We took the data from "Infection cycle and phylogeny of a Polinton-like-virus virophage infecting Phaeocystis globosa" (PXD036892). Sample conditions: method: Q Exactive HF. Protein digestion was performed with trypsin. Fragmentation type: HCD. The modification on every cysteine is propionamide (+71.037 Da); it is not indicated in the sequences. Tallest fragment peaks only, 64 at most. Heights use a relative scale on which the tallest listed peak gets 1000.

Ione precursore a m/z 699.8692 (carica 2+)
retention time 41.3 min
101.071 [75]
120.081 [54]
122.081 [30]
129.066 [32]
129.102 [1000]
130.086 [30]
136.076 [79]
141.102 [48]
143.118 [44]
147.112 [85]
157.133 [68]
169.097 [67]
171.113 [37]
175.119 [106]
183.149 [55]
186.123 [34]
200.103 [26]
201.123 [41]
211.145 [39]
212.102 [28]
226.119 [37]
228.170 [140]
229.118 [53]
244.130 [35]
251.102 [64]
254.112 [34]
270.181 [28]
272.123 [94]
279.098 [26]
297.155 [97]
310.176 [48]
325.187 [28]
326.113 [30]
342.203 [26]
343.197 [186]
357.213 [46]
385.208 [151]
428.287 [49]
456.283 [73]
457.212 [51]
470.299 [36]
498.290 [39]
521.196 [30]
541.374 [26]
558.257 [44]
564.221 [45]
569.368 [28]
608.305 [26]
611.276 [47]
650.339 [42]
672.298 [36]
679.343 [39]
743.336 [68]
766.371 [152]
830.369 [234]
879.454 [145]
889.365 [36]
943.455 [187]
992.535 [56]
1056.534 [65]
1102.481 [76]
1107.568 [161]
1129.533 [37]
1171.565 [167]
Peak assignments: {"147.112": "y1 +K", "310.176": "y2 +Y", "457.212": "y3 +M(+15.99)", "558.257": "y4 +T", "672.298": "y5 +N", "743.336": "y6 +A", "830.369": "y7 +S", "943.455": "y8 +L", "1056.534": "y9 +I", "1171.565": "y10 +D", "650.339": "y11++ +K", "228.170": "b2 +VK", "343.197": "b3 +D", "456.283": "b4 +I", "569.368": "b5 +L", "129.102": "y1-H2O", "130.086": "y1-NH3", "608.305": "y5-CH4SO", "679.343": "y6-CH4SO", "766.371": "y7-CH4SO", "879.454": "y8-CH4SO", "992.535": "y9-CH4SO", "1107.568": "y10-CH4SO", "211.145": "b2-NH3", "325.187": "b3-H2O", "428.287": "a4", "541.374": "a5", "342.203": "int DIL", "357.213": "int KDI", "470.299": "int KDIL", "136.076": "immonium Y"}
Top hit: VKDILSANTM(+15.99)YK
Estimated probability: 99%
PTMs: oxidation on M10
Molecular formula: C61H103N15O20S
Share of listed intensity explained: 67%
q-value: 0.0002
Observed mass: 1397.724 Da